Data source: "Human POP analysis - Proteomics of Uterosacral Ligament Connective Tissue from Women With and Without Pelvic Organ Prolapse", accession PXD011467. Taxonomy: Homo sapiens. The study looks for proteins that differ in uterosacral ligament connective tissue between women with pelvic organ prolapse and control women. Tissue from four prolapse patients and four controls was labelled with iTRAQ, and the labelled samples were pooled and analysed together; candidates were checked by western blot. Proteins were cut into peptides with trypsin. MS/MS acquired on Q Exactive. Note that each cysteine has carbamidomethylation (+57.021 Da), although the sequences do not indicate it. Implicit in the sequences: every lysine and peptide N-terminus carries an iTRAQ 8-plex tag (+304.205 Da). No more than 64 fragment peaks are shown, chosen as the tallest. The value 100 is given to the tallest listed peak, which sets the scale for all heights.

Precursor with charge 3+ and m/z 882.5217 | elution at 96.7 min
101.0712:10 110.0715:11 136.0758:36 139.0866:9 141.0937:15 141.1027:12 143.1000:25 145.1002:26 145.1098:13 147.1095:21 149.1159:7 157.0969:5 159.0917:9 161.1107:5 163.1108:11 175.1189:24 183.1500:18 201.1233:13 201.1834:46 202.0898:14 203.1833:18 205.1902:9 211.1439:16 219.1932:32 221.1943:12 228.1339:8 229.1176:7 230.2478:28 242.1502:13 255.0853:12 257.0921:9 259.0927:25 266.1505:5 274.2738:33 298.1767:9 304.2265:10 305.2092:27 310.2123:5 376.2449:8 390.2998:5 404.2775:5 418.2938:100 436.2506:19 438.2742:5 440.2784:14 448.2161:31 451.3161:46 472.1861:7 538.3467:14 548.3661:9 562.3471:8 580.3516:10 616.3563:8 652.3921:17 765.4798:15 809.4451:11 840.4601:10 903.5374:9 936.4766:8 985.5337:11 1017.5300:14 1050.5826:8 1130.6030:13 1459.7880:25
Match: IPCVDAGLISPLVQLLNSK
How sure: high
Alternative assignments: none
Modifications: only the fixed ones
Molecular formula: C105[13C]14H205N29[15N]2O33S
Precursor error: -0.5 ppm
Backbone bonds with an ion: 7 of 18
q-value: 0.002
Source protein: Rap1 GTPase-GDP dissociation stimulator 1 (RAP1GDS1, P52306)
Order not shown by the fragments: P2-G7, I9-L15
Ion assignments:
451.3161: y1
538.3467: y2
652.3921: y3
765.4798: y4
418.2938: b1
1017.5300: b7
1130.6030: b8
390.2998: a1
242.1502: int(AGL)
298.1767: int(ISP)
310.2123: int(PLV)
472.1861: int(PCVD)
101.0712: immonium Q
305.2092: whole tag